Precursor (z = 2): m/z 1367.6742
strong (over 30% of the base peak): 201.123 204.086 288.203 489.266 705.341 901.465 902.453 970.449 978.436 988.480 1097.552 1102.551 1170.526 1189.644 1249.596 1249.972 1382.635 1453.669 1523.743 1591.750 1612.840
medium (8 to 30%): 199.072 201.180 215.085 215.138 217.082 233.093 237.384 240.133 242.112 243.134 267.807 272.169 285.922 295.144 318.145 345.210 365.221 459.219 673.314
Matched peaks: [(215.085, "b2-H2O"), (233.093, "b2"), (242.112, "internal SGP"), (345.210, "y3"), (489.266, "y5"), (705.341, "y7"), (901.465, "y9"), (988.480, "y10"), (1102.551, "y11"), (1249.596, "y12"), (1591.750, "y15")]
Top hit: MTLEQSVGPTVDNLFNSPVSESGPTK [strong, 90%]
Modified residues: none; Molecular formula: C117H188N30O43S; Theoretical neutral mass: 2733.3167 Da; Backbone bonds with an ion: 9 of 25; From protein: Putative arf gtpase-activating protein (A0A3Q0KTV1); Protein's organism: Schistosoma mansoni

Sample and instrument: Taxonomy: Schistosoma mansoni. Sample conditions: material: male head; time: adult, 45 days after mouse infection; sex: male. The digesting enzyme was trypsin.